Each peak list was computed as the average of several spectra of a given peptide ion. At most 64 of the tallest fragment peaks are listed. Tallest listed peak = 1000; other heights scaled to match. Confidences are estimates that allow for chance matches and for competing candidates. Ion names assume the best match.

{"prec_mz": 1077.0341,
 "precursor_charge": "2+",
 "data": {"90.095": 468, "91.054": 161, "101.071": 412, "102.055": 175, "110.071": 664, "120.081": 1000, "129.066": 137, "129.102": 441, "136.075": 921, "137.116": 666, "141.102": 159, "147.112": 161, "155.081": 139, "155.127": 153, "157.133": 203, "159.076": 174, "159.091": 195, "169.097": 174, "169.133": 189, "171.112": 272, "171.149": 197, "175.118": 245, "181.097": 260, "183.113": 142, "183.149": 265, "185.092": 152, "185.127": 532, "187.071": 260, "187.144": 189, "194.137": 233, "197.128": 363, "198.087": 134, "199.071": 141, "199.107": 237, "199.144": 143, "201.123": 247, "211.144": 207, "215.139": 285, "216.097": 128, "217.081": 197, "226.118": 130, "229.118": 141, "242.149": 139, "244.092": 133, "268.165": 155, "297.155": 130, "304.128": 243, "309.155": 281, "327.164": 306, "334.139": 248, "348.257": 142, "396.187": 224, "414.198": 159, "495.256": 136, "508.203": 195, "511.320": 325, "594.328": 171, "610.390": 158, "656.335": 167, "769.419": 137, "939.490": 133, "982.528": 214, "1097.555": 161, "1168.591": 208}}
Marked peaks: y1 185.127, y5 656.335, y6 769.419, y8 982.528, y9 1097.555, y10 1168.591, b5 508.203, y2-H2O 268.165, b3-H2O 304.128, int FAD 334.139, imm Q 101.071, imm H 110.071, imm F 120.081
Possible identities:
- SSFADILNHADNVINQQTR[+10.0083] | high
PTMs: a heavy SILAC label on R19
Theoretical neutral mass: 2152.0537 Da
Share of listed intensity explained: 27%
Bond coverage: 7 of 18
Source protein: Soluble pyridine nucleotide transhydrogenase (sthA, P27306)
Location: 81-99
Species: Escherichia coli

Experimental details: Taxonomy: Escherichia coli. The experiment used HCD for fragmentation.